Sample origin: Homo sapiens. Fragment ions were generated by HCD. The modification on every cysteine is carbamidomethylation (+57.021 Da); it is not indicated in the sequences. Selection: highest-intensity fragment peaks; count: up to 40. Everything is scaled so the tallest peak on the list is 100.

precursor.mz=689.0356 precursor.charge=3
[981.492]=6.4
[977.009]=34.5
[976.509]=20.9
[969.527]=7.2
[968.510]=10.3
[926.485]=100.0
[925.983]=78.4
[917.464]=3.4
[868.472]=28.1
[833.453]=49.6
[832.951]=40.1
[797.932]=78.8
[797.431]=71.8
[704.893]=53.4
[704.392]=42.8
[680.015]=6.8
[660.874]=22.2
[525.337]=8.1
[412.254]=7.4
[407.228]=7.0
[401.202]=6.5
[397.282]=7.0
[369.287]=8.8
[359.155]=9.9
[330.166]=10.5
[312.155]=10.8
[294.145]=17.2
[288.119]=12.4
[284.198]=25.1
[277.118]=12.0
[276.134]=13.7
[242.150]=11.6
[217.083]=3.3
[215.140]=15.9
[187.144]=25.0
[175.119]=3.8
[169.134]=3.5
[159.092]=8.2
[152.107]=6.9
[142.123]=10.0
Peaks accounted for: 175.119: y1 +R, 660.874: y11++, 704.392: y12++ +S, 797.431: y13++ +W, 832.951: y14++ +A, 868.472: y15++ +A, 925.983: y16++ +D, 976.509: y17++ +T, 215.140: b2 +LT, 330.166: b3 +D, 401.202: b4 +A, 917.464: y16-NH3++, 312.155: b3-H2O, 187.144: a2, 217.083: internal TD, 288.119: internal TDA, 359.155: internal TDAA, 159.092: immonium W, 704.893: y12++ isotope, 797.932: y13++ isotope, 833.453: y14++ isotope, 926.485: y16++ isotope, 977.009: y17++ isotope
Proposed peptide: LTDAAWSPVRPTVFFTTR
Certainty: 99%
Molecular formula: C96H145N25O26
Matched intensity: 81%
From protein: Dynein axonemal intermediate chain 2 (DNAI2, Q9GZS0)
Residues: 410-427
Protein's organism: Homo sapiens
Order taken from the database: P8-T17